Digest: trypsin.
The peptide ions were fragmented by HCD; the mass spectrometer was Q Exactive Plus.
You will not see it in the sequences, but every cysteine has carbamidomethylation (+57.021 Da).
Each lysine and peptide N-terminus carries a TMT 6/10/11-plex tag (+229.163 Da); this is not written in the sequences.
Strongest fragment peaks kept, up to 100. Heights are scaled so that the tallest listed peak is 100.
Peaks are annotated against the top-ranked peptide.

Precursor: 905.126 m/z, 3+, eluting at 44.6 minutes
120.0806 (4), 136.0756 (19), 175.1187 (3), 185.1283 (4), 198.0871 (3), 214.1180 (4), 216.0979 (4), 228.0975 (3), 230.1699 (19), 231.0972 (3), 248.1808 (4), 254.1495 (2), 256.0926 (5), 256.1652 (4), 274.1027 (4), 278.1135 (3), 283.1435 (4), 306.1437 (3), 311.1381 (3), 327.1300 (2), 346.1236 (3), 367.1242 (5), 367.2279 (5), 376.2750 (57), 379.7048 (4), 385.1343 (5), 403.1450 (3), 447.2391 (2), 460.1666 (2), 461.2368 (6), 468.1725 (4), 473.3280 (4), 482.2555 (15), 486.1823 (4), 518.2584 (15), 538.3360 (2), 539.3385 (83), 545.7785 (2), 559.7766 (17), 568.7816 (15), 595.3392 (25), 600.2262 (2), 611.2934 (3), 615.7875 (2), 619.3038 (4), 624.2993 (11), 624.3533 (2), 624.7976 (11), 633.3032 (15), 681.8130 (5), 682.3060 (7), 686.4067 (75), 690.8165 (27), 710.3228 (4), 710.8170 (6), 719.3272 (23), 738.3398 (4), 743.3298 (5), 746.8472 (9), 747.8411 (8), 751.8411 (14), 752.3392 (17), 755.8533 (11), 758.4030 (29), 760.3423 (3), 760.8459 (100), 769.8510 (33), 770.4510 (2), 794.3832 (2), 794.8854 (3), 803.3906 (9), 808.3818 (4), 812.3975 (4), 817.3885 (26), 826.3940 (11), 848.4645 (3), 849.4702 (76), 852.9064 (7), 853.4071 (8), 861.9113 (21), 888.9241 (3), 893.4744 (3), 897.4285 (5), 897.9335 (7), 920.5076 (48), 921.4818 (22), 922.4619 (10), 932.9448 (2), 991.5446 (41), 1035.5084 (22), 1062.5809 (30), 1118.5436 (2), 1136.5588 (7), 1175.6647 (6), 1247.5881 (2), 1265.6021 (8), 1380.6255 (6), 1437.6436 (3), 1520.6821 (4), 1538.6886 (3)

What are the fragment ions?
y(1): 376.28
y(2): 539.34
y(3): 686.41
y(4): 849.47
y(5): 920.51
y(6): 991.54
y(7): 1062.58
y(8): 1175.66
b(1): 367.23
b(2): 482.26
b(3): 595.34
b(4): 758.40
b(4)^2: 379.70
b(5)^2: 461.24
b(6): 1035.51
b(6)^2: 518.26
b(7): 1136.56
b(7)^2: 568.78
b(8): 1265.60
b(8)^2: 633.30
b(9): 1380.63
b(9)^2: 690.82
b(10): 1437.64
b(10)^2: 719.33
b(11): 1538.69
b(11)^2: 769.85
b(12)^2: 826.39
b(13)^2: 861.91
b(14)^2: 897.43
b(15)^2: 932.94
b(7)-18: 1118.54
b(7)-18^2: 559.78
b(8)-18: 1247.59
b(8)-18^2: 624.30
b(9)-18^2: 681.81
b(9)-17^2: 682.31
b(10)-18^2: 710.32
b(10)-17^2: 710.82
b(11)-18: 1520.68
b(11)-18^2: 760.85
b(12)-18^2: 817.39
b(13)-18^2: 852.91
b(14)-17^2: 888.92
int LA: 185.13
int NT-18: 198.09
int AAA: 214.12
int NT: 216.10
int TE: 231.10
int DGT-18: 256.09
int LAA: 256.17
int DGT: 274.10
int YN: 278.11
int YF-28: 283.14
int AAY: 306.14
int YF: 311.14
int TED: 346.12
int TEDG: 403.15
int NTED: 460.17
Imm-F: 120.08
Imm-Y: 136.08
cleaved tag: 230.17
b(8)-18^2 isotope: 624.80
b(13)-18^2 isotope: 853.41
b(14)^2 isotope: 897.93

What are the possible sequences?
1) HDIYYNTEDGTLAAAYFYK, probability 0.99

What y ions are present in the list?
y1, y2, y3, y4, y5, y6, y7 and y8.

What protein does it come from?
Adenylate kinase (adk, A0A6P1ZIH6), residues 174 to 192.